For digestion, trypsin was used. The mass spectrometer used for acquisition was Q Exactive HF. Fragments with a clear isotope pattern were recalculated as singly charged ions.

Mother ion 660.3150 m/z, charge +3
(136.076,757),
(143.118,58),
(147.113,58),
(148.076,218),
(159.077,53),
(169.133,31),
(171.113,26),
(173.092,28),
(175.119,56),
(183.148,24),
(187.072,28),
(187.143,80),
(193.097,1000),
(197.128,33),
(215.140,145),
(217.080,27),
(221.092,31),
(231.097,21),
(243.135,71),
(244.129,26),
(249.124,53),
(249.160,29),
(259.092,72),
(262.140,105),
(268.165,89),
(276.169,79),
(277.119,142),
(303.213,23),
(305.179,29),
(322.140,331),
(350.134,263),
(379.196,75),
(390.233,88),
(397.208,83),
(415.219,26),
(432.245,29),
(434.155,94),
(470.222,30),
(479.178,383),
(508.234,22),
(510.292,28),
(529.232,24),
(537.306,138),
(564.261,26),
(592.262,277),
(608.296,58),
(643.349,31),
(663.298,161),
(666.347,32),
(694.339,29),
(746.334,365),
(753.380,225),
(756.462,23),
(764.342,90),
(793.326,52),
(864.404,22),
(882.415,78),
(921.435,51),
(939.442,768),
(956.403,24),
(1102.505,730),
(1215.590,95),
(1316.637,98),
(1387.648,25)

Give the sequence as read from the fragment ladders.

The precursor sits at m/z 660.3150 with charge 3+, so the neutral mass is 1977.923 Da.

y ions read from the C-terminal end; the starting point is water plus a proton (19.018):
y1 147.113: +128.095 = K
y2 262.140: +115.027 = D
y3 390.233: +128.093 = K
y4 537.306: +147.073 = F
y5 666.347: +129.041 = E
y6 753.380: +87.033 = S
y7 882.415: +129.035 = E
y8 939.442: +57.027 = G
y9 1102.505: +163.063 = Y
y10 1215.590: +113.085 = L/I
y11 1316.637: +101.047 = T
Mass difference, last y ion to MH+: 662.29 = unidentified residues

For the b series, read from the N-terminus and start from a proton (1.007):
b1 221.092: +220.085 = Y with the terminal +57.02
b2 350.134: +129.042 = E
b3 479.178: +129.044 = E
b4 592.262: +113.084 = L/I
b5 663.298: +71.036 = A
b6 764.342: +101.044 = T

The sequence assigned to this spectrum is (+57.02)-YEELATLYGESEFKDK, and its computed mass is 1977.921 Da. Note that the steps do not separate L from I.

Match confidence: strong
Ions assigned:
ion	m/z
y1	147.113
y2	262.140
y3	390.233
y4	537.306
y5	666.347
y6	753.380
y7	882.415
y8	939.442
y8^2	470.222
y9	1102.505
y10	1215.590
y10^2	608.296
y11	1316.637
y12^2	694.339
b1	221.092
b2	350.134
b3	479.178
b4	592.262
b5	663.298
b6	764.342
y2-H2O	244.129
y7-H2O	864.404
y8-H2O	921.435
b6-H2O	746.334
a1	193.097
a2	322.140
internal GE-CO	159.077
internal AT	173.092
internal GE	187.072
internal TL-CO	187.143
internal TL-H2O	197.128
internal TL	215.140
internal ES	217.080
internal EE-CO	231.097
internal EL	243.135
internal EF-CO	249.124
internal EE	259.092
internal FK	276.169
internal EF	277.119
internal ELAT	415.219
Imm-Y	136.076